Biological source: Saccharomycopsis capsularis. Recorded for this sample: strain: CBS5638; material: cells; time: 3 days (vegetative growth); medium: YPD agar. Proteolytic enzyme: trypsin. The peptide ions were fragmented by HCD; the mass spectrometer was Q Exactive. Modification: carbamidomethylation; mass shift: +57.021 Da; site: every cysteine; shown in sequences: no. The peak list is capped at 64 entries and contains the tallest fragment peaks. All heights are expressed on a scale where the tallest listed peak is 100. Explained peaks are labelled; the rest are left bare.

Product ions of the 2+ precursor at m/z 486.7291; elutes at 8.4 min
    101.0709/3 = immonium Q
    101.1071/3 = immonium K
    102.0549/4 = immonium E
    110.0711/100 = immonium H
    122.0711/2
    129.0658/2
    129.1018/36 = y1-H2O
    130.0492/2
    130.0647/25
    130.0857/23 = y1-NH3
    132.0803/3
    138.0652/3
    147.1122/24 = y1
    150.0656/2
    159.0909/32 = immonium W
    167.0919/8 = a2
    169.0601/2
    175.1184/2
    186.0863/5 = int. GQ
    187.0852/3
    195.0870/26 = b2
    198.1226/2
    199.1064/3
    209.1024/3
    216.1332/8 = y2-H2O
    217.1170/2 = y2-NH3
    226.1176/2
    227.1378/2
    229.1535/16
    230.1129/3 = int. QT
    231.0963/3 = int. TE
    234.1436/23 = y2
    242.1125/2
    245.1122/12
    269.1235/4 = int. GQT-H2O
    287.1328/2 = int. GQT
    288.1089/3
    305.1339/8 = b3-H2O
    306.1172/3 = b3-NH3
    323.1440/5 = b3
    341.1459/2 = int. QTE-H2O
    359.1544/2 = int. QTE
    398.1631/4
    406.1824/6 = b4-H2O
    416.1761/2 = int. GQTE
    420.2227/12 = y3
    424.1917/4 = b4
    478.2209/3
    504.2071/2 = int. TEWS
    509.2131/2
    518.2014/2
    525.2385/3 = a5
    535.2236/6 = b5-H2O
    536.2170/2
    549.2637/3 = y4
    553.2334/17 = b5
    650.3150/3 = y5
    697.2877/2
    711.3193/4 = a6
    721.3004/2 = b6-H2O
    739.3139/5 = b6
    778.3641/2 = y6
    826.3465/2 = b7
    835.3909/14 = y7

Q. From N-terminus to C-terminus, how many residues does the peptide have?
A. Residues: 8.

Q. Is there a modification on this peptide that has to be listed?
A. No.

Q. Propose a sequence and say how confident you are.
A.
1. HGQTEWSK, probability 0.99